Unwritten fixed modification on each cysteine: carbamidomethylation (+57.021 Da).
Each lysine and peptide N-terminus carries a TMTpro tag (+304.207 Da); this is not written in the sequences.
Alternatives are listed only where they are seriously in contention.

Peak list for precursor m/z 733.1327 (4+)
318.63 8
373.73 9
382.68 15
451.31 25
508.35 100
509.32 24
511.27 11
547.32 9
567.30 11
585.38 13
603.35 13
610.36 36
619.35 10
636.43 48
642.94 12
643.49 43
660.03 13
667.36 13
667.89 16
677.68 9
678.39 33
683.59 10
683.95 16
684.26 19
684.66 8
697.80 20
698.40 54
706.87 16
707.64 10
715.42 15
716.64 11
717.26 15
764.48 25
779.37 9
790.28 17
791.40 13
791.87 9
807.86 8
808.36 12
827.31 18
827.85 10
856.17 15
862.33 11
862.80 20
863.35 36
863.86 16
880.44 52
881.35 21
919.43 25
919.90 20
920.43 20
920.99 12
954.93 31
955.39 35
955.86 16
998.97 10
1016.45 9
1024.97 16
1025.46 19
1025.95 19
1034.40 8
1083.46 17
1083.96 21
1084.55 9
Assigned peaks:
318.63 → y3 2+
451.31 → y1
508.35 → y2
509.32 → y2 M+1
511.27 → y7 2+
567.30 → b2
603.35 → y9 2+
610.36 → b8 2+
619.35 → y3-NH3
636.43 → y3
667.89 → y11 2+
764.48 → y4
779.37 → b4
827.31 → b12 2+
856.17 → y14 2+
863.35 → b13 2+ or y5
880.44 → b5
881.35 → b5 M+1
919.43 → b14 2+
955.39 → b15 2+
998.97 → b16 2+
1083.46 → b18 2+
Best match: FDPDTPLEETM[Oxidation]GALASAVQQGK - 0.99
Modifications: oxidation on M11; Bond coverage: 14 of 21; Protein: Putative ion channel subunit (KY5_5152c, A0A291QED4); Position in protein: 154-175; Organism: Streptomyces formicae; Measured neutral mass: 2928.502 Da; Order taken from the database: F1-D2, P3-D4, P6-E8, E9-M11, A17-V18

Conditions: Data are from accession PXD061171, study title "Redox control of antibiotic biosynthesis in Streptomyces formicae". Sampled organism(s): Streptomyces formicae. Sample conditions: material: whole-cell biomass; medium: SFM agar; time: 5 days growth. Proteins were proteolysed with trypsin. Fragmentation by CID; spectra measured on Orbitrap Eclipse. The fragment scans are low resolution (about ±0.5 m/z).